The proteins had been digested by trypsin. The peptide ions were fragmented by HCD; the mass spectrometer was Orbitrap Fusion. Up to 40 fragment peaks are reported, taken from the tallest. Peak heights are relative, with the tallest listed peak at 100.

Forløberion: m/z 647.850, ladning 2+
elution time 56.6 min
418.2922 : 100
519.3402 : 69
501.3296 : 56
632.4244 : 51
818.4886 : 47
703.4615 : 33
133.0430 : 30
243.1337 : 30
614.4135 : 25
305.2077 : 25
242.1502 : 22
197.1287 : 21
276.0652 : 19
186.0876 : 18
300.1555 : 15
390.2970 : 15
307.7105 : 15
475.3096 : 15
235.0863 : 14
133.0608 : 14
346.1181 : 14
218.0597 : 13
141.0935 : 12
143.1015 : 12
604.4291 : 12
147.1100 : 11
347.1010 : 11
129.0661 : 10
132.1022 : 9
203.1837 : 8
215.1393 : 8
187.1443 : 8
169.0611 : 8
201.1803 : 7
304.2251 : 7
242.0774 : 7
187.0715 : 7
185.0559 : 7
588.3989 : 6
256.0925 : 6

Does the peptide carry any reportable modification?
Yes. Mods: an iTRAQ 8-plex tag on the N-terminus and carbamidomethylation on C6.

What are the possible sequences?
[iTRAQ8plex]-ITIADC[Carbamidomethyl]GQI, confident

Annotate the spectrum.
418.2922 [b(1)] | 519.3402 [b(2)] | 501.3296 [b(2)-H2O] | 632.4244 [b(3)] | 818.4886 [b(5)] | 703.4615 [b(4)] | 133.0430 [immonium C(cam)] | 243.1337 [y(2)-NH3] | 614.4135 [b(3)-H2O] | 242.1502 [y(2)-H2O] | 197.1287 [internal-TI-H2O] | 276.0652 [internal-DC[Carbamidomethyl]] | 186.0876 [internal-GQ] | 300.1555 [y(3)-NH3] | 390.2970 [a(1)] | 346.1181 [internal-C[Carbamidomethyl]GQ] | 218.0597 [internal-C[Carbamidomethyl]G] | 604.4291 [a(3)] | 347.1010 [internal-ADC[Carbamidomethyl]] | 132.1022 [y(1)] | 215.1393 [internal-TI] | 187.1443 [internal-TI-CO] | 187.0715 [internal-AD]

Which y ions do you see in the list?
y1.

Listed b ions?
b1, b2, b3, b4 and b5.

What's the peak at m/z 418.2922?
The m/z 418.2922 peak is b(1), meaning the first residue (I), charge 1+.

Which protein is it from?
Peptidyl-prolyl cis-trans isomerase A (PPIA, P62936), residues 156 to 164; number of other genes with the same peptide: 17.